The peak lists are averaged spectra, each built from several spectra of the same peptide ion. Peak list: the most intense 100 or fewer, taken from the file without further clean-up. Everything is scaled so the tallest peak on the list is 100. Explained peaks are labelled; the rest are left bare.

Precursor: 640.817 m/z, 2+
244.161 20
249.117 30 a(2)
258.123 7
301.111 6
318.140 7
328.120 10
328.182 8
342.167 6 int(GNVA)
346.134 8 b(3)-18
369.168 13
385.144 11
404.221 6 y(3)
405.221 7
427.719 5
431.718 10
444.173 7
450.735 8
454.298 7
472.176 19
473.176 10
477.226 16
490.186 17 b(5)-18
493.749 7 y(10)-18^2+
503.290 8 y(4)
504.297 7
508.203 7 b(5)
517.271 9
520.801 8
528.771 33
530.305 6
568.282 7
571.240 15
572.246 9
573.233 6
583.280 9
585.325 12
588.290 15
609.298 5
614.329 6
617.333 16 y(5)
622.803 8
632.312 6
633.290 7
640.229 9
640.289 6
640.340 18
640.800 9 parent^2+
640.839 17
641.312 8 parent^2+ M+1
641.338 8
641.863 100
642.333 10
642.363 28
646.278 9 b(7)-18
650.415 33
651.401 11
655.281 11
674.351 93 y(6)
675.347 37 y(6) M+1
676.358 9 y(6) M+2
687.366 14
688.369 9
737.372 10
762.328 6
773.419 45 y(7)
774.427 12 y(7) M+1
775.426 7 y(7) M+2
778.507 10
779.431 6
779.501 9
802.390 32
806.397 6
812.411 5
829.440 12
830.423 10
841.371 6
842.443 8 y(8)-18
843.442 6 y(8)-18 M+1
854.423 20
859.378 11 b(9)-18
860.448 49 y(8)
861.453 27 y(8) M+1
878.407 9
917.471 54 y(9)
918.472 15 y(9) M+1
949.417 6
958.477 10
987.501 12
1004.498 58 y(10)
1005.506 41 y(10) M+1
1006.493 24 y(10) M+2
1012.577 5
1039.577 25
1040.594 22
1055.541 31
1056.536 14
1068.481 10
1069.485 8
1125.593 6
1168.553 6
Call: EFSGSVGNVAWK, 0.99
Modified residues: none; Molecular formula: C58H85N15O18; Share of listed intensity explained: 41%; Order not fixed by the main ion series: E1-F2, A10-K12

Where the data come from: Organism of origin: Zea mays. The technique used to fragment the peptides was CID.